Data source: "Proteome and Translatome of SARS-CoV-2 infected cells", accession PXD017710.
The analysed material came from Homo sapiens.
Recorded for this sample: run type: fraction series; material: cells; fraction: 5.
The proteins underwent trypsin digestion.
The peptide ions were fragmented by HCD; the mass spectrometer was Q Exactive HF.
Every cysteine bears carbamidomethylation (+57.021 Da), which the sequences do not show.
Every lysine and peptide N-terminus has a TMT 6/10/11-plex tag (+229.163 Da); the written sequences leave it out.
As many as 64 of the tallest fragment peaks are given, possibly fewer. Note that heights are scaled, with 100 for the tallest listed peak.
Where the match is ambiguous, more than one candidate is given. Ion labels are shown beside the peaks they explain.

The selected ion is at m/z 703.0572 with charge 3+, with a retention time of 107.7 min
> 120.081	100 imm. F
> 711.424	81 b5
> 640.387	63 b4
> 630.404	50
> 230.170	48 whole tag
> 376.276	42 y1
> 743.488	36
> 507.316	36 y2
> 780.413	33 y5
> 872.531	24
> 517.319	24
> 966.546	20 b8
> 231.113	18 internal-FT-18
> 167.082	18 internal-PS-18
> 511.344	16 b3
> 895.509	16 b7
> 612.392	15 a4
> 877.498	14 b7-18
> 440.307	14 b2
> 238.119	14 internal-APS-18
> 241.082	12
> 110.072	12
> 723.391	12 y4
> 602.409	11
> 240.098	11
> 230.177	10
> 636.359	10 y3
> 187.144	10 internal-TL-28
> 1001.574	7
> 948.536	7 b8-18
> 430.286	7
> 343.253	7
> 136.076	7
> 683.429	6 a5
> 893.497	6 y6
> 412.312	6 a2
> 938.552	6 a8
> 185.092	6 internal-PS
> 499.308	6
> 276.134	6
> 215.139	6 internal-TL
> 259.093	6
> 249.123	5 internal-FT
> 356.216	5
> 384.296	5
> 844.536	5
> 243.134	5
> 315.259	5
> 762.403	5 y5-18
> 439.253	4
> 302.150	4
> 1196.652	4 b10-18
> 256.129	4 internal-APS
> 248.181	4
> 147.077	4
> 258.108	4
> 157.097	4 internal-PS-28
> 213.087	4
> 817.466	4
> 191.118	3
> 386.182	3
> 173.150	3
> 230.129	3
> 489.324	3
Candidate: PIAEAPSAFTLGSEMK
Confidence: confident
Modified residues: only the fixed ones; Calculated mass: 2106.1437 Da; Error: +2.9 ppm; Intensity explained: 68%; Bond coverage: 12 of 15; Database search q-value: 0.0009; Source protein: E3 SUMO-protein ligase RanBP2 (RANBP2, P49792); Precursor neutral mass: 2106.150 Da; Order taken from the database: P1-I2, P6-S7, F9-T10